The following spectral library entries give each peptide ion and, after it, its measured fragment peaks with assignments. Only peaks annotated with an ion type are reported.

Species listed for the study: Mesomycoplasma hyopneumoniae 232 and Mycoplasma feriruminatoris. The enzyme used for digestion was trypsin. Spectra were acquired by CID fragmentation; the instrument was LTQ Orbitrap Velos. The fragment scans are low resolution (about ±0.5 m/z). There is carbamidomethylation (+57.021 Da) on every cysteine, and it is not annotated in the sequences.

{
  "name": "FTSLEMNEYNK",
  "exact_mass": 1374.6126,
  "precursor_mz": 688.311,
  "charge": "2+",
  "peakList": [[221.08, 16, "a2"], [249.08, 13, "b2"], [318.12, 20, "b3-H2O"], [407.15, 8, "y3-NH3"], [424.24, 24, "y3"], [431.21, 13, "b4-H2O"], [535.28, 9, "y4-H2O"], [553.19, 16, "y4"], [555.39, 75, "y9-H2O^2"], [560.25, 16, "b5-H2O"], [578.30, 9, "b5"], [650.32, 17, "y5-NH3"], [651.43, 9, "y5-NH3+i"], [798.35, 98, "y6"], [799.34, 26, "y6+i"], [927.39, 100, "y7"], [928.40, 38, "y7+i"], [1040.50, 23, "y8"], [1109.49, 10, "y9-H2O"], [1127.51, 91, "y9"], [1128.51, 49, "y9+i"], [1228.57, 9, "y10"], [1229.59, 12, "b10"]]
}
P(correct): 0.99